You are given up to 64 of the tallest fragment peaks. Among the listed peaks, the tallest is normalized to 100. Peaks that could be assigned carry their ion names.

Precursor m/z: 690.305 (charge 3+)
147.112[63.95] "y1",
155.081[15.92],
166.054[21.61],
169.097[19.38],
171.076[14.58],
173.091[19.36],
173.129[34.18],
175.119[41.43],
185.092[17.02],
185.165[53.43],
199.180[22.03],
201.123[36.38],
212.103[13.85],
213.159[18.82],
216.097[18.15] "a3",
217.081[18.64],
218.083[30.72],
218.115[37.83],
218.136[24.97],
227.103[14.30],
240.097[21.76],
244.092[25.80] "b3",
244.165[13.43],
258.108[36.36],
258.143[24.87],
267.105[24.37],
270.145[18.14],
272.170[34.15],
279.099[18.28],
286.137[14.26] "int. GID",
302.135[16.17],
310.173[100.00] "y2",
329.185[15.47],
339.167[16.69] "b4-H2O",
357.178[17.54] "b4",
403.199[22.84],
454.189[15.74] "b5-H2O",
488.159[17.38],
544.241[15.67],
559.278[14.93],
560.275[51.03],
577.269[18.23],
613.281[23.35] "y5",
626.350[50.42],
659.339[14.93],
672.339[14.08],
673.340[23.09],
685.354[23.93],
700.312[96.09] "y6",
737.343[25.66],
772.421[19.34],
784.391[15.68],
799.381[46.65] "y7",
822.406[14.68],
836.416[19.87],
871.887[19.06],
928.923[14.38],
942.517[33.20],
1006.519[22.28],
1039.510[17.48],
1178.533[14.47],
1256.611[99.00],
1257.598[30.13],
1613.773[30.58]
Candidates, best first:
1) EGGIDYQAGDTYVSTSDYK, fairly confident, 90%
Calculated mass: 2067.8909 Da
Explained intensity: 25%
Bond coverage: 7 of 18
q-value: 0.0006
Protein's organism: Homo sapiens
Precursor neutral mass: 2067.893 Da

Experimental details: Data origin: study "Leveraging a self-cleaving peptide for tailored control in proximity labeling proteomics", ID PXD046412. Origin (species): Homo sapiens. The sample: material: cells; extract: streptavidin pull-down of biotinylated proteins. The protein sample was treated with trypsin for digestion. Mass spectrometer used: Q Exactive HF. Charge deconvolution was applied to those fragments whose charge was readable.